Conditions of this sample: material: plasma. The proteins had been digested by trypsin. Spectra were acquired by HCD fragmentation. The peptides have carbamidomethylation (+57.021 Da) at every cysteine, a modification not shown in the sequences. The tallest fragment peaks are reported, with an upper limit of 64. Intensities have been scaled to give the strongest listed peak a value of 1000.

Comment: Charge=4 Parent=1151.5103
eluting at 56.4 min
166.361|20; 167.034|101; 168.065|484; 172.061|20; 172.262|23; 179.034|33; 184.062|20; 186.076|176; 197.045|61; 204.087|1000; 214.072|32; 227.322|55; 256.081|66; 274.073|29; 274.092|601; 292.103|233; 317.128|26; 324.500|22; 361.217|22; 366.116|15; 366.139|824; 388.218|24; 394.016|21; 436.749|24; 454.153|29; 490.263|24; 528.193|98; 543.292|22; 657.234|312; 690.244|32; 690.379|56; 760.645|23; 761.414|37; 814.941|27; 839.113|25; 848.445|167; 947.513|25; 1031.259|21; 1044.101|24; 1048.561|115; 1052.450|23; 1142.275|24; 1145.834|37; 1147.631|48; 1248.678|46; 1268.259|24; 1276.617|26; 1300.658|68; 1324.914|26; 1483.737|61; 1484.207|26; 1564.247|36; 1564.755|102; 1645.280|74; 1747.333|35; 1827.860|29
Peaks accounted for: oxonium HexNAc-2H2O (168.065), oxonium HexNAc-H2O (186.076), oxonium HexNAc (204.087), oxonium NeuAc-H2O (274.092), oxonium NeuAc (292.103), b3 (317.128), y3 (361.217), oxonium HexHexNAc (366.139), y4 (490.263), oxonium Hex2HexNAc (528.193), b5 (543.292), oxonium HexHexNAcNeuAc (657.234), y6 (690.379), y7 (761.414), y8 (848.445), y9 (947.513), y10 (1048.561), y11 (1147.631), y12 (1248.678), Y1 2+ (1300.658), Y4 2+ (1564.247), Y4 2+ isotope (1564.755), Y5 2+ (1645.280)
Possible identities:
1. GCVLLSYLN[+2204.7724]ETVTVSASLESVR selected as M+1	0.90
Formula: C187H309N33O97S
Calculated monoisotopic mass: 4600.9982 Da
Share of listed intensity explained: 81%
Cleavages seen: 11 of 21
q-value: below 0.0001
Precursor neutral mass: 4602.012 Da (M+1 peak)